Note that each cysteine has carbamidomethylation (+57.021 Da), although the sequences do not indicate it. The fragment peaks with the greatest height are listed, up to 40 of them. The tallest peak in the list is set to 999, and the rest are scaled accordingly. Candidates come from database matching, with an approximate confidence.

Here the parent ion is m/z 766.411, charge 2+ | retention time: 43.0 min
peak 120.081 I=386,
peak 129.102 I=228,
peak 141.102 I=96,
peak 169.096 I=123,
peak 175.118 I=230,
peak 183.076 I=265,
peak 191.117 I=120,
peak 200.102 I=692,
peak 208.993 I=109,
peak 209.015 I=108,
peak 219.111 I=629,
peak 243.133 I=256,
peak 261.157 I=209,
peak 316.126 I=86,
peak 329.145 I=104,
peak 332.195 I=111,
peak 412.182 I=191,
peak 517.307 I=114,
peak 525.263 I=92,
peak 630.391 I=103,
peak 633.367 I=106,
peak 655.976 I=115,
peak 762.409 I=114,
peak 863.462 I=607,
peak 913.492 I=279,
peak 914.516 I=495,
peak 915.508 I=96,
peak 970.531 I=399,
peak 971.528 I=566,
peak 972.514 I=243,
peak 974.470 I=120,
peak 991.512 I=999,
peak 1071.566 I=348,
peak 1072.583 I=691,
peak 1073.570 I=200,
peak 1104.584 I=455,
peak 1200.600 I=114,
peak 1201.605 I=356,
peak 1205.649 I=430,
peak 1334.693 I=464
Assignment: FALETGPGEITQIR, probability 0.99
Modifications: none; Chemical formula: C68H110N18O22; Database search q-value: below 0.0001; Order taken from the database: F1-A2, P7-E9, T11-I13
Ion assignments:
peak 120.081 I=386 immonium F,
peak 129.102 I=228 ?,
peak 141.102 I=96 ?,
peak 169.096 I=123 ?,
peak 175.118 I=230 y1,
peak 183.076 I=265 ?,
peak 191.117 I=120 a2,
peak 200.102 I=692 ?,
peak 208.993 I=109 ?,
peak 209.015 I=108 ?,
peak 219.111 I=629 b2,
peak 243.133 I=256 ?,
peak 261.157 I=209 ?,
peak 316.126 I=86 ?,
peak 329.145 I=104 ?,
peak 332.195 I=111 b3,
peak 412.182 I=191 ?,
peak 517.307 I=114 y4,
peak 525.263 I=92 ?,
peak 630.391 I=103 y5,
peak 633.367 I=106 ?,
peak 655.976 I=115 ?,
peak 762.409 I=114 ?,
peak 863.462 I=607 ?,
peak 913.492 I=279 y8,
peak 914.516 I=495 ?,
peak 915.508 I=96 ?,
peak 970.531 I=399 y9,
peak 971.528 I=566 ?,
peak 972.514 I=243 ?,
peak 974.470 I=120 ?,
peak 991.512 I=999 ?,
peak 1071.566 I=348 y10,
peak 1072.583 I=691 ?,
peak 1073.570 I=200 ?,
peak 1104.584 I=455 ?,
peak 1200.600 I=114 y11,
peak 1201.605 I=356 ?,
peak 1205.649 I=430 ?,
peak 1334.693 I=464 ?
Looks chimeric with: AQETIQTELMTIR, 2+, precursor 767.40. Ions: 200.102 = b2, 329.145 = b3, 633.367 = y5, 762.409 = y6, 863.462 = y7, 991.512 = y8, 1205.649 = y10, 1334.693 = y11

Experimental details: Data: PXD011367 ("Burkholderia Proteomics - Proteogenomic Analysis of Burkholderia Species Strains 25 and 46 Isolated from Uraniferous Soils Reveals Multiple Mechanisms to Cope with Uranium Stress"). Sample organism: Burkholderia sp. H5.7(2011). Sample conditions: strain: SRS-46; genome: SAMN08567954; material: cells; treatment: uranyl nitrate; dose: 1000 µM uranium; time: 1 day; medium: 4 M medium with 0.04% yeast extract. Protease: trypsin. MS/MS acquired on Q Exactive.